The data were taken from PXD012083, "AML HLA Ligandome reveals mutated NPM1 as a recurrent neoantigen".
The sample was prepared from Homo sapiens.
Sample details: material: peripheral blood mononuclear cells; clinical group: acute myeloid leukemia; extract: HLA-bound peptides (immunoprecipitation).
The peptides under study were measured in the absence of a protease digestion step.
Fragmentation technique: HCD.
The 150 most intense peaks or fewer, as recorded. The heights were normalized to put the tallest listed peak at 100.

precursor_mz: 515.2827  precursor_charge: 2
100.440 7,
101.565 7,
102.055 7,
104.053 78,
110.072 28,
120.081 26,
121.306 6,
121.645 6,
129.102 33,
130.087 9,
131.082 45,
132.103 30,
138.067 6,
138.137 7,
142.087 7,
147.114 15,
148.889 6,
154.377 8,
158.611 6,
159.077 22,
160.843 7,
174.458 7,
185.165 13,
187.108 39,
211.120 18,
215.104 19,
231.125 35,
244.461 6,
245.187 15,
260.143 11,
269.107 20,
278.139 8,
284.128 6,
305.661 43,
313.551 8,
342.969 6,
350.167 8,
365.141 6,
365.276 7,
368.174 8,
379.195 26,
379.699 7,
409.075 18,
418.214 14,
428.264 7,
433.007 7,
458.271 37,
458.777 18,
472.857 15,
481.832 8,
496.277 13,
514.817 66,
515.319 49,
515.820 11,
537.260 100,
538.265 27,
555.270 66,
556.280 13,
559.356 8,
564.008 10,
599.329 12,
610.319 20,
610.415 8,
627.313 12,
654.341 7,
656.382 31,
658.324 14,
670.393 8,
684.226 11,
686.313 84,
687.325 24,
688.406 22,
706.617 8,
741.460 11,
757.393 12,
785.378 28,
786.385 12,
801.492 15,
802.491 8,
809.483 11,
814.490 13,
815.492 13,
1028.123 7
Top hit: SAMKHMVIL
Confidence: 98%
Modifications: none
Monoisotopic mass: 1028.5511 Da
Matched intensity: 36%
Cleavages seen: 6 of 8
Protein: GTPase IMAP family member 7 (GIMAP7, Q8NHV1)
Position in protein: 122-130
Taxon: Homo sapiens
Residues the ladder does not order: S1-A2, M3-K4
Identified fragments: y1 = 132.103 | y2 = 245.187 | b2 = 159.077 | b4 = 418.214 | b5 = 555.270 | b5++ = 278.139 | b6 = 686.313 | b7 = 785.378 | b5-H2O = 537.260 | a2 = 131.082 | internal HMV = 368.174 | M immonium = 104.053 | H immonium = 110.072 | b5-H2O M+1 = 538.265 | b7 M+1 = 786.385